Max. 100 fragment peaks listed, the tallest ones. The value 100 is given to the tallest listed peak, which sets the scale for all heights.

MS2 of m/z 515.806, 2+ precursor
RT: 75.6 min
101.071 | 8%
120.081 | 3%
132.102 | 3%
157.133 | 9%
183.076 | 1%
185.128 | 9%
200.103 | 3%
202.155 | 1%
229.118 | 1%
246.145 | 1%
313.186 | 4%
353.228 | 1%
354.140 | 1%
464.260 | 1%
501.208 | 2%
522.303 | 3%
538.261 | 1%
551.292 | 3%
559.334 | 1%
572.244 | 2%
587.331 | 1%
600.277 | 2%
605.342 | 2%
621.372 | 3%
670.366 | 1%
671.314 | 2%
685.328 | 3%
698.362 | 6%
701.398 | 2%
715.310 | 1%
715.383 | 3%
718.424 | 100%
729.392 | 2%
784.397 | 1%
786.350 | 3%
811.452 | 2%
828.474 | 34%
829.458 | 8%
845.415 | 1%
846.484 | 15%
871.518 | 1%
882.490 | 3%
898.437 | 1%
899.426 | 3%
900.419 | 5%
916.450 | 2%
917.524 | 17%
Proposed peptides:
1. IAQPVRSFL (0.99)
Modified residues: none
Elemental formula: C48H79N13O12
Calculated mass: 1029.5971 Da
Matched intensity: 79%
Backbone bonds with an ion: 6 of 8
Source protein: SLAIN motif-containing protein 1 (SLAIN1, Q8ND83)
Protein positions: 538-546
Observed mass: 1029.597 Da
Residues whose order the peaks leave open: R6-F8
Peak annotations: 132.102 [y1 +L]; 522.303 [y4 +RSF]; 621.372 [y5 +V]; 718.424 [y6 +P]; 846.484 [y7 +Q]; 917.524 [y8 +A]; 185.128 [b2 +IA]; 313.186 [b3 +Q]; 701.398 [y6-NH3]; 828.474 [y7-H2O]; 829.458 [y7-NH3]; 882.490 [b8-NH3]; 157.133 [a2]; 200.103 [internal AQ]; 353.228 [internal PVR]; 587.331 [internal PVRSF]; 101.071 [Imm-Q]; 120.081 [Imm-F]

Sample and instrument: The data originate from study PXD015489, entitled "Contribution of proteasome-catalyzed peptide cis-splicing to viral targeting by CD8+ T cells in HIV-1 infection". Sample origin: Homo sapiens. Cells lysed, HLA-I complexes immunoprecipitated with W6/32, peptides acid-eluted, RP-HPLC fractionated (odd/even pools without beta2-microglobulin), label-free LC-MS/MS on Orbitrap Fusion Lumos with de novo sequencing. The sample: strain: CD4.221 HLA-C*03:03 transfectant; material: B cell line cells; treatment: HIV-1 NL4-3 infection; extract: HLA class I-bound peptides (W6/32 immunoprecipitation). Peptides analyzed as is, no protease digest. Data were collected on Orbitrap Fusion Lumos.